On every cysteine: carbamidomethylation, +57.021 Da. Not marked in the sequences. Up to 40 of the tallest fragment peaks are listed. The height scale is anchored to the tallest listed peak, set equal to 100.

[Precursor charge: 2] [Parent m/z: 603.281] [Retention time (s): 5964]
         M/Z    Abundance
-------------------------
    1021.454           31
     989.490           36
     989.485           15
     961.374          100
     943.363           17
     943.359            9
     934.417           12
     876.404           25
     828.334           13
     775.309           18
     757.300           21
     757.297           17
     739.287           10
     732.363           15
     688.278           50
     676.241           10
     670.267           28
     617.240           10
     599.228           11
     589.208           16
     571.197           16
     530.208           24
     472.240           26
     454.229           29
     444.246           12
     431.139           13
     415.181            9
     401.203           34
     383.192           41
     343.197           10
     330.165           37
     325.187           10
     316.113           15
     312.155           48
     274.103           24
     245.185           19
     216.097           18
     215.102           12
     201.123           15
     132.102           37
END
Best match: VDAEDSASADIL
Reliability: 0.99
Elemental formula: C49H80N12O23; Cleavages seen: 8 of 11; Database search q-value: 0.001; Measured neutral mass: 1204.547 Da; Peptide ends: one end was not made by the enzyme; Order not fixed by the main ion series: V1-D2, A3-E4, A9-D10
Fragment matches:
y(1) +L: 132.102
y(2) +I: 245.185
b(2) +VD: 215.102
b(4) +AE: 415.181
b(5) +D: 530.208
b(6) +S: 617.240
b(7) +A: 688.278
b(8) +S: 775.309
b(10) +AD: 961.374
b(6)-H2O: 599.228
b(7)-H2O: 670.267
b(8)-H2O: 757.300
b(9)-H2O: 828.334
b(10)-H2O: 943.363
internal-DSA: 274.103
internal-DAE: 316.113
internal-DAED: 431.139

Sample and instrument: Source species: Schaalia odontolytica. The study asks how association with the ultrasmall epibiont Saccharibacteria (TM7) changes its host bacterium Schaalia odontolytica XH001 and its ability to induce periodontal inflammation. Cell wall proteomes of XH001 cultures with and without the TM7 epibiont (5 biological replicates each) were compared by nanoLC-MS/MS. The digesting enzyme was trypsin. Acquisition was done on Orbitrap Fusion.